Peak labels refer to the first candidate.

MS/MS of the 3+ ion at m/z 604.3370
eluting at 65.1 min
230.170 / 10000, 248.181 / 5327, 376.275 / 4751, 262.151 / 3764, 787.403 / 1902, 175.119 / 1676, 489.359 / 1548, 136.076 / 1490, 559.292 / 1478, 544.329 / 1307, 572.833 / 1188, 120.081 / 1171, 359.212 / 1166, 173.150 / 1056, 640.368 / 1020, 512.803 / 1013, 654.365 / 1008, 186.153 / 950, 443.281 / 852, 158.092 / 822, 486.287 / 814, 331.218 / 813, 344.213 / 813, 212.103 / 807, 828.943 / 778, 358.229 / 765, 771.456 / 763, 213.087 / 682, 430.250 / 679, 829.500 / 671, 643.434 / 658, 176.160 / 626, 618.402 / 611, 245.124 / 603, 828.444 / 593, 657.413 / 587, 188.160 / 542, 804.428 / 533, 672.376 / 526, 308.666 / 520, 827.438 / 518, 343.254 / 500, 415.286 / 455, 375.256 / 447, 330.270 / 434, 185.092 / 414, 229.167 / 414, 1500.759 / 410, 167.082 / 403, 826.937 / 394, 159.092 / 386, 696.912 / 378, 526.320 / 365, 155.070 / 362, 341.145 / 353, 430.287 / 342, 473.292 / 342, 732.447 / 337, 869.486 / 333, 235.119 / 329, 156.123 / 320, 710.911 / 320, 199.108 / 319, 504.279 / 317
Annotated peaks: 175.119 y1 +R, 262.151 y2 +S, 504.279 y4 +LE, 512.803 y6++ +K(+229.16)Y, 359.212 b1 +(+229.16)-E, 430.250 b2 +A, 559.292 b3 +E, 672.376 b4 +L, 787.403 b5 +D, 572.833 b6++ +K(+229.16), 654.365 b7++ +Y, 710.911 b8++ +L, 158.092 y1-NH3, 245.124 y2-NH3, 331.218 a1, 136.076 Imm-Y, 230.170 intact tag
Likeliest peptide: (+229.16)-EAELDK(+229.16)YLESR (prob. 0.99)
Modified residues: a TMT 6/10/11-plex tag on the N-terminus and a TMT 6/10/11-plex tag on K6
Chemical formula: C74[13C]8H133N17[15N]2O26
Calculated mass: 1809.9878 Da
Matched intensity: 44%
Cleavages seen: 10 of 10
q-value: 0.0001
From protein: Protein phosphatase 1A (Ppm1a, P49443)
Location: 305-315
Neutral mass: 1809.989 Da
Residues whose order the peaks leave open: none

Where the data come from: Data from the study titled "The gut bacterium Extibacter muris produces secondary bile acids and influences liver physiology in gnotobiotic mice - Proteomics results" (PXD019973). Sample origin: Mus musculus. Experimental condition: material: liver. Proteins were digested with trypsin. The mass spectrometer was Q Exactive HF.